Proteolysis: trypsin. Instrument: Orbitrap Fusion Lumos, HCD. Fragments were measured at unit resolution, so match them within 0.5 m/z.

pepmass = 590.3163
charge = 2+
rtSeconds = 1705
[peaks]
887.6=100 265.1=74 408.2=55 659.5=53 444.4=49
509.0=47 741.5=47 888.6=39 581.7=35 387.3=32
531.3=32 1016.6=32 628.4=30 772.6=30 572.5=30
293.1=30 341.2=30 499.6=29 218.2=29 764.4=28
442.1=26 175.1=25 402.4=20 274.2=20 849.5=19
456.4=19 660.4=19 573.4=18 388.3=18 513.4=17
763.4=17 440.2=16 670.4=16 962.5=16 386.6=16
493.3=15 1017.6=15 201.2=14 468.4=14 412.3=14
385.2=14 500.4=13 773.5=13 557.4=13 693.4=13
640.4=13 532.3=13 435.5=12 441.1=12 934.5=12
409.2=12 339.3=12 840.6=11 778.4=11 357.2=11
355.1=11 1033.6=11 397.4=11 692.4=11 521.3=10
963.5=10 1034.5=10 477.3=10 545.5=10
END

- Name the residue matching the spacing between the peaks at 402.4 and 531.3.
  The interval measures 128.9 and matches glutamate (E), residue mass 129.0.

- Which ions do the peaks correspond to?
  y2-NH3	201.2
y2	218.2
a2	265.1
b2	293.1
y4	402.4
b3	408.2
b3 M+1	409.2
y8++	444.4
a4	493.3
y9++	509.0
b4	521.3
y5	531.3
y5 M+1	532.3
p-H2O++	581.7
y6	659.5
y6 M+1	660.4
y7	772.6
y7 M+1	773.5
b6	778.4
b7	849.5
y8	887.6
y8 M+1	888.6
b8	962.5
b8 M+1	963.5
y9	1016.6
y9 M+1	1017.6
b9	1033.6

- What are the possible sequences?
  YEDLKEALAK (confidence 0.99)

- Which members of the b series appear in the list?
  b2, b3, b4, b6, b7, b8 and b9.

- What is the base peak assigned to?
  At m/z 887.6: y8, corresponding to the last 8 residues (DLKEALAK), charge 1+.